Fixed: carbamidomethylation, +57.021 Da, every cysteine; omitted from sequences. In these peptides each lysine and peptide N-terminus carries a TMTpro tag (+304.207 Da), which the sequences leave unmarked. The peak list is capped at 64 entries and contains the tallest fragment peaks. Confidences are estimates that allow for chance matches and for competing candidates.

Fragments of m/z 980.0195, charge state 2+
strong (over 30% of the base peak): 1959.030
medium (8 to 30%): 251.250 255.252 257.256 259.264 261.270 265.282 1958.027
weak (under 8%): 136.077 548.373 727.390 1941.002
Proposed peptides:
  GTTYYSETGFPK (prob. 60%)
Peak annotations: imm Y 136.077; y2 548.373; b4 727.390; parent 1959.030

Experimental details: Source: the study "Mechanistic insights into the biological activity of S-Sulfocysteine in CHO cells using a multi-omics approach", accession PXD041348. The origin of the sample is Cricetulus griseus. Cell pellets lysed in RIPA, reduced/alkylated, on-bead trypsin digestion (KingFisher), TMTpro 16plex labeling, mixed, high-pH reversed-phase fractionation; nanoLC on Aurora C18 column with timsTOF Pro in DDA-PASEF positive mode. Conditions of this sample: run type: fraction series; strain: CHO-K1 GS; material: cells; extract: tryptic peptides, high pH reversed-phase fraction; fraction: fraction 3. For digestion, trypsin was used. Instrument = timsTOF Pro.